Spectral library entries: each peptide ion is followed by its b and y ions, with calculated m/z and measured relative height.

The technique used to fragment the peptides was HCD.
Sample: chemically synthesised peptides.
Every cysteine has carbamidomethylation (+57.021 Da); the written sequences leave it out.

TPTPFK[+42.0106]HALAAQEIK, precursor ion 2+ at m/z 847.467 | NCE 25
147.113;7 y1+
199.108;9 b2+
260.197;26 y2+
300.155;6 b3+
389.239;5 y3+
588.335;8 y5+
653.351;7 b12++
659.372;9 y6+
697.893;100 y12++
717.872;48 b13++
748.417;65 y13++
772.456;6 y7+
774.414;25 b14++
796.943;19 y14++
843.493;7 y8+
922.478;6 b8+
980.552;24 y9+
1177.636;6 b11+
1394.779;23 y12+
1434.738;15 b13+

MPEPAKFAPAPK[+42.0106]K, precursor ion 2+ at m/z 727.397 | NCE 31
147.113;20 y1+
229.101;14 b2+
317.218;42 y2+
358.143;55 b3+
414.271;100 y3+
464.784;4 y8++
526.233;10 b5+
548.829;55 y10++
582.361;39 y5+
653.398;20 y6+
654.328;5 b6+
661.877;41 y12++
800.466;29 y7+
801.396;4 b7+
872.433;17 b8+
928.561;3 y8+
999.599;6 y9+
1040.523;37 b10+
1096.651;72 y10+
1225.694;21 y11+
1307.682;13 b12+
1322.747;12 y12+

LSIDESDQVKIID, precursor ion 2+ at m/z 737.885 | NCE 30
134.045;12 y1+
201.123;100 b2+
247.129;73 y2+
314.207;4 b3+
360.213;10 y3+
429.234;31 b4+
488.308;77 y4+
558.277;34 b5+
587.376;15 y5+
614.825;25 b11++
645.309;6 b6+
671.367;35 b12++
715.435;9 y6+
760.336;8 b7+
830.462;15 y7+
888.395;16 b8+
917.494;38 y8+
987.463;42 b9+
1046.536;25 y9+
1115.558;59 b10+
1161.563;78 y10+
1228.642;99 b11+
1274.647;25 y11+
1361.679;18 y12+

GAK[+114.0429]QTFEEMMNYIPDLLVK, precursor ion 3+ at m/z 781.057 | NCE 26
147.113;3 y1+
246.181;3 y2+
342.718;7 y6++
359.265;3 y3+
371.204;8 b3+
399.260;9 y7++
472.349;3 y4+
499.262;3 b4+
503.235;5 b8++
537.813;1 y9++
568.756;6 b9++
600.310;4 b5+
603.334;2 y10++
634.276;5 b10++
684.429;100 y6+
691.297;9 b11++
747.378;5 b6+
772.829;18 b12++
797.513;34 y7+
829.371;2 b13++
876.421;5 b7+
960.576;24 y8+
1005.464;15 b8+
1074.619;28 y9+
1136.504;15 b9+
1205.660;10 y10+
1267.545;6 b10+
1336.700;2 y11+
1381.588;4 b11+
1544.651;2 b12+

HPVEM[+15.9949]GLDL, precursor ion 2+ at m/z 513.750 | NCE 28
132.102;51 y1+
235.119;14 b2+
247.129;90 y2+
305.636;26 b5++
334.147;21 b6++
334.187;5 b3+
390.689;9 b7++
417.234;2 y4+
448.203;11 b8++
463.230;10 b4+
610.265;19 b5+
667.287;100 b6+
780.371;84 b7+
895.398;87 b8+

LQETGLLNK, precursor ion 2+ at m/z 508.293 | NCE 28
147.113;4 y1+
242.150;42 b2+
261.156;17 y2+
323.200;2 y6++
371.193;7 b3+
374.240;13 y3+
451.751;6 y8++
487.324;3 y4+
544.345;14 y5+
642.346;2 b6+
645.393;29 y6+
774.436;100 y7+
902.494;14 y8+

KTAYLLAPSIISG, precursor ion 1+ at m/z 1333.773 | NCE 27
573.324;14 y6+
577.334;7 b5+
644.361;7 y7+
690.419;19 b6+
757.445;2 y8+
761.456;100 b7+
858.508;2 b8+
870.529;2 y9+
945.540;5 b9+
1058.625;25 b10+
1171.708;25 b11+
1258.741;8 b12+

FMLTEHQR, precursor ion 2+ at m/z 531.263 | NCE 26
175.119;8 y1+
279.116;58 b2+
303.178;10 y2+
335.667;6 y5++
392.209;69 y6++
440.236;19 y3+
457.729;38 y7++
493.248;3 b4+
569.279;20 y4+
622.291;6 b5+
670.327;72 y5+
759.349;4 b6+
783.411;100 y6+
887.408;4 b7+
914.451;9 y7+

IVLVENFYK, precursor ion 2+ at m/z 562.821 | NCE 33
147.113;4 y1+
213.160;60 b2+
310.176;11 y2+
326.244;8 b3+
456.745;1 y7++
457.245;12 y3+
571.287;16 y4+
700.330;36 y5+
799.398;42 y6+
912.483;100 y7+
1011.551;16 y8+

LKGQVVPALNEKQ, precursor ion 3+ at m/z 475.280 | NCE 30
147.076;6 y1+
242.186;6 b2+
263.671;11 b5++
275.171;11 y2+
299.208;26 b3+
313.205;4 b6++
316.174;2 y5++
361.732;3 b7++
400.219;69 y7++
404.214;5 y3+
427.266;16 b4+
518.257;22 y4+
526.335;100 b5+
625.403;30 b6+
631.341;18 y5+
702.378;14 y6+
793.493;13 b8+
799.431;98 y7+

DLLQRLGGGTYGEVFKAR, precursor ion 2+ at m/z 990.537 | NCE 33
175.119;28 y1+
229.118;11 b2+
246.156;6 y2+
342.202;7 b3+
374.251;4 y3+
470.261;1 b4+
521.319;4 y4+
620.388;14 y5+
626.362;9 b5+
680.846;2 b13++
739.446;3 b6+
749.430;1 y6+
755.910;5 y14++
796.468;2 b7+
806.452;4 y7+
819.939;4 y15++
867.962;4 b16++
876.481;4 y16++
903.481;8 b17++
933.023;100 y17++
969.515;9 y8+
1011.558;2 b10+
1070.563;2 y9+
1127.584;3 y10+
1174.621;1 b11+
1184.606;4 y11+
1231.643;2 b12+
1241.627;14 y12+
1354.711;9 y13+
1360.686;7 b13+
1459.754;2 b14+

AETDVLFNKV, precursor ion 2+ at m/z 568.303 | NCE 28
118.086;5 y1+
201.087;100 b2+
246.181;22 y2+
302.135;15 b3+
360.224;34 y3+
417.162;19 b4+
468.263;4 y8++
507.293;55 y4+
509.764;3 b9++
516.230;18 b5+
620.377;66 y5+
629.314;9 b6+
719.445;33 y6+
776.383;3 b7+
834.472;31 y7+
890.425;1 b8+
935.520;95 y8+
1018.520;1 b9+
1064.562;3 y9+

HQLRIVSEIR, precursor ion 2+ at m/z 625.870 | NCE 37
175.119;53 y1+
266.125;21 b2+
288.203;100 y2+
379.209;4 b3+
417.751;3 b7++
482.272;13 b8++
493.311;5 y8++
504.278;6 y4+
535.310;5 b4+
557.341;3 y9++
603.346;11 y5+
716.430;8 y6+
747.462;6 b6+
834.494;3 b7+
963.537;60 b8+
1076.621;5 b9+

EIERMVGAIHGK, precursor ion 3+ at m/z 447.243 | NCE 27
147.113;2 y1+
171.100;2 y3++
204.134;7 y2+
227.642;3 y4++
243.134;2 b2+
263.161;3 y5++
291.672;15 y6++
341.193;24 y3+
454.277;10 y4+
484.777;13 y9++
525.314;9 y5+
528.278;2 b4+
549.298;46 y10++
582.336;100 y6+
597.308;4 b11++
605.840;8 y11++
659.318;5 b5+
681.404;9 y7+
758.387;1 b6+